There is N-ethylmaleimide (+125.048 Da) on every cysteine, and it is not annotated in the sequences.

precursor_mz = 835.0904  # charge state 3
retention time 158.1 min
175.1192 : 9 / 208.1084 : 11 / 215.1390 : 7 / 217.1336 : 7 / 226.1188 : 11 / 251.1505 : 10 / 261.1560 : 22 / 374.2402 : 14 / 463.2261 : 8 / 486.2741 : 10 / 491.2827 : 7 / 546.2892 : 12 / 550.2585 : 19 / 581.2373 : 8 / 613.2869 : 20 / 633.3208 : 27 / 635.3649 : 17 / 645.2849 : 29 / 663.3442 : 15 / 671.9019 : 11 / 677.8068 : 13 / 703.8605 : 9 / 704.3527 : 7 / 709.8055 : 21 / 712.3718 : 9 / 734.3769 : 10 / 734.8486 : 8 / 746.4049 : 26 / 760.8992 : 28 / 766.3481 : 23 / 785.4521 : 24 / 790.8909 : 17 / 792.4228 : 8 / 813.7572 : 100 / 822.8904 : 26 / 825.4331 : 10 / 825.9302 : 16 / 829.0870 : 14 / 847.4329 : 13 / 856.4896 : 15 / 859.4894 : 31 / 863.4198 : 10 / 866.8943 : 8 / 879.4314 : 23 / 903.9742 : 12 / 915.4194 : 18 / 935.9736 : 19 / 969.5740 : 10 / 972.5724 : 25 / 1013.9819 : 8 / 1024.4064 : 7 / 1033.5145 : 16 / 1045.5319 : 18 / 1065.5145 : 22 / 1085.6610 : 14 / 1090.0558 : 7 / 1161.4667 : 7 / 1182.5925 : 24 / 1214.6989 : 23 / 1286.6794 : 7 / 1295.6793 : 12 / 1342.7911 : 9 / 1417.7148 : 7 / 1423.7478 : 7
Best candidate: M[+15.9949]ESERDM[+15.9949]LHKEILLISGDLNK, 99%
Calculated mass: 2502.2458 Da
Error: +1.4 ppm
Bond coverage: 11 of 20
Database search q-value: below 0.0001
Precursor neutral mass: 2502.249 Da
Assignments: 261.1560 is y2, 374.2402 is y3, 546.2892 is y5, 633.3208 is y6, 746.4049 is y7, 859.4894 is y8, 972.5724 is y9, 1085.6610 is y10, 1214.6989 is y11, 1342.7911 is y12, 671.9019 is y12^2, 1024.4064 is b8, 1161.4667 is b9, 581.2373 is b9^2, 645.2849 is b10^2, 709.8055 is b11^2, 766.3481 is b12^2, 822.8904 is b13^2, 879.4314 is b14^2, 935.9736 is b15^2, 1065.5145 is b18^2, 813.7572 is prec-64^3, 829.0870 is prec-18^3, 251.1505 is internal LH

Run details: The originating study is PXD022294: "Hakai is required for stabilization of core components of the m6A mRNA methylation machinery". organism=Drosophila melanogaster. The sample: strain: S2R+; material: cells; genotype: control knockdown (lacZ dsRNA). Protease for the digest: trypsin. Tandem mass spectra were obtained on Q Exactive Plus by means of HCD fragmentation.